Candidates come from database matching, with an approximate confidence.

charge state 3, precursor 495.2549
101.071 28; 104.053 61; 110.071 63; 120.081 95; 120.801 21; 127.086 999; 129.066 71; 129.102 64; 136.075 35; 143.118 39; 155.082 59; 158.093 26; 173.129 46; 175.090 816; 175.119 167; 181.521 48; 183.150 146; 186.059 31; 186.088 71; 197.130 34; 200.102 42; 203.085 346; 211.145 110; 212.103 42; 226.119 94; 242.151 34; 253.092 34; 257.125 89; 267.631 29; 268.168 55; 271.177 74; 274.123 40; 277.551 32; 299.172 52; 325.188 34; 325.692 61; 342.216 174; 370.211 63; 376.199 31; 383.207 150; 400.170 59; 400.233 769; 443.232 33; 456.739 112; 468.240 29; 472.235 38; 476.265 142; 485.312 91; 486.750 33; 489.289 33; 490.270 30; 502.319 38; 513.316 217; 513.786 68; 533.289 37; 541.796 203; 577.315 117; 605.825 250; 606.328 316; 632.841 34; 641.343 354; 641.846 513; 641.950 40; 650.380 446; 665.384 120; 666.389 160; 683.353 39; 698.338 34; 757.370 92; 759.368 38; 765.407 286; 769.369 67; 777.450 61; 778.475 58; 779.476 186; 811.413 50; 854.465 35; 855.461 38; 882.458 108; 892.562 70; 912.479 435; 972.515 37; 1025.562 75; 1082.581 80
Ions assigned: y1 (175.119), y3 (400.233), y4 (513.316), y5 (650.380), y5²⁺ (325.692), y6 (765.407), y6²⁺ (383.207), y7 (912.479), y7²⁺ (456.739), y8 (1025.562), y9 (1082.581), y9²⁺ (541.796), y10²⁺ (577.315), y11²⁺ (605.825), y12²⁺ (641.343), b2 (203.085), b3 (274.123), y1-NH3 (158.093), a2 (175.090), internal AG (129.066), internal LP-CO (183.150), internal GAG (186.088), internal LP (211.145), internal PQ (226.119), internal AGL (242.151), internal AGAG (257.125), internal GAGL (299.172), internal HLPQ (476.265), imm Q (101.071), imm M (104.053), imm H (110.071), imm F (120.081), y11²⁺ iso1 (606.328), y12²⁺ iso1 (641.846)
Peptide call: AMAGAGLFDHLPQR
Probability correct: 99%
Alternative assignments: nothing close
Elemental formula: C65H102N20O18S
Calculated mass: 1482.7402 Da
Share of listed intensity explained: 65%
Cleavages seen: 11 of 13
From protein: Kinesin heavy chain, putative (TGME49_273560, A0A125YU28)
Species: Toxoplasma gondii
Observed mass: 1482.743 Da

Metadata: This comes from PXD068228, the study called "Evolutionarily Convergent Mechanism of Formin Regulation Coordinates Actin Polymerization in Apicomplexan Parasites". Species sampled: Toxoplasma gondii ME49. For digestion, trypsin was used. The mass spectrometer was Orbitrap Eclipse.